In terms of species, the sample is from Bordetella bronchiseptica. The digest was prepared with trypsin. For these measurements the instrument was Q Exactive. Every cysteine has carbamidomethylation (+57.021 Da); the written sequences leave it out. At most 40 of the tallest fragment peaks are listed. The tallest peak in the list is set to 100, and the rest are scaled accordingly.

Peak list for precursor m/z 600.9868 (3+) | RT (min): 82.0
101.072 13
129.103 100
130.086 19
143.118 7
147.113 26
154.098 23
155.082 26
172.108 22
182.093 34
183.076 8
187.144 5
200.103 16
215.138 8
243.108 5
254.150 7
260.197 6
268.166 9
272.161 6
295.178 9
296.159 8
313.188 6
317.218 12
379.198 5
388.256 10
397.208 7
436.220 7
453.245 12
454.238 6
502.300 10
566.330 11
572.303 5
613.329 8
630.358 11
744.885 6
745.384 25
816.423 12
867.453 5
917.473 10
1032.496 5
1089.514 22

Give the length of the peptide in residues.
18 residues long.

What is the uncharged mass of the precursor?
In daltons, 1799.939, from (m/z − 1.00728) × 3.

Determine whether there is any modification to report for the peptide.
No, none.

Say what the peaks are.
129.103 [y1-H2O] | 182.093 [b2-H2O] | 147.113 [y1] | 745.384 [y7] | 172.108 [a2] | 1089.514 [y11] | 130.086 [y1-NH3] | 200.103 [b2] | 101.072 [a1] | 317.218 [y3] | 453.245 [b5-H2O] | 816.423 [y8] | 630.358 [y6] | 566.330 [b6-H2O] | 388.256 [y4] | 502.300 [y5] | 917.473 [y9] | 295.178 [b3-H2O] | 183.076 [b2-NH3] | 613.329 [y6-NH3] | 215.138 [internal-IT] | 296.159 [b3-NH3] | 397.208 [b4-NH3] | 254.150 [internal-ITG-H2O] | 313.188 [b3] | 272.161 [internal-ITG] | 744.885 [y15(2+)] | 260.197 [y2] | 1032.496 [y10] | 243.108 [internal-QN] | 187.144 [internal-IT-CO] | 867.453 [b9-NH3]

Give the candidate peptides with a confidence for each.
QAITGLKGDTADQNAGIK
Estimated probability: 0.99
Other possibilities: none

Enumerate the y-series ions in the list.
y1, y2, y3, y4, y5, y6, y7, y8, y9, y10, y11 and y15.

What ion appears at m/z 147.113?
The peak at m/z 147.113 belongs to y1, i.e. the last residue (K), charge 1+.

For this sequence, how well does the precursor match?
Using the theoretical m/z of 600.9865, one obtains an error of +0.5 ppm.